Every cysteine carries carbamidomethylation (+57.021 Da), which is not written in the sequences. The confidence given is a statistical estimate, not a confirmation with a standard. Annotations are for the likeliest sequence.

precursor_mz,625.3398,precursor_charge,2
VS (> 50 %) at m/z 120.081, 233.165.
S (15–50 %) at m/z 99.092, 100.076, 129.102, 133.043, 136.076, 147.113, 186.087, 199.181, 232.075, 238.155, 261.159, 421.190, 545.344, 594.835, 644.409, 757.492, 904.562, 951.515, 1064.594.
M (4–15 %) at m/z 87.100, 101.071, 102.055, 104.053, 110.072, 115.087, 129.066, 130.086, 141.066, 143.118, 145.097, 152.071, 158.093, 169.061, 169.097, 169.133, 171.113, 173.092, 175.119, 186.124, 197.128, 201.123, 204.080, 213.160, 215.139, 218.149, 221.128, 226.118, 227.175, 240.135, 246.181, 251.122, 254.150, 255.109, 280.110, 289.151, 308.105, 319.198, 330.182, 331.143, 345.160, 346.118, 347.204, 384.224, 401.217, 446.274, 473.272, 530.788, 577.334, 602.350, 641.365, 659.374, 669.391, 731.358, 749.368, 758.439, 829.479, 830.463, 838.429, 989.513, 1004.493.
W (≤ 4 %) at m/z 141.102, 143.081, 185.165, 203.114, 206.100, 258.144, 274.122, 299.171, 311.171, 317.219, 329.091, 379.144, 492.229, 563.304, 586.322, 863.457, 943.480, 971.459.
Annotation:
y1 +R 175.119
y3 +AT 347.204
y4 +V 446.274
y5 +V 545.344
y6 +V 644.409
y7 +L 757.492
y8 +F 904.562
y9 +C 1064.594
b2 +GQ 186.087
b3 +C 346.118
b2-NH3 169.061
b3-NH3 329.091
a2 158.093
int. CFL 421.190
Imm-Q 101.071
Imm-F 120.081
Imm-C(cam) 133.043
Assignment: GQCFLVVVATR
Conf.: high, 99%
Mods: only the fixed ones | Elemental formula: C55H92N16O15S | Calculated monoisotopic mass: 1248.6649 Da | Precursor error: +0.1 ppm | Explained intensity: 30% | Bonds covered: 8 of 10 | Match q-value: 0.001 | Stretches of unproven order: G1-Q2, A9-T10

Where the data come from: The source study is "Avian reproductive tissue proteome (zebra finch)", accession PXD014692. Species of origin: Taeniopygia guttata. Sample conditions: run type: fraction series; extract: RIPA buffer protein extract, SDS-PAGE in-gel tryptic digest. Digestion protease: trypsin. For these measurements the instrument was Q Exactive and fragmentation was done by HCD.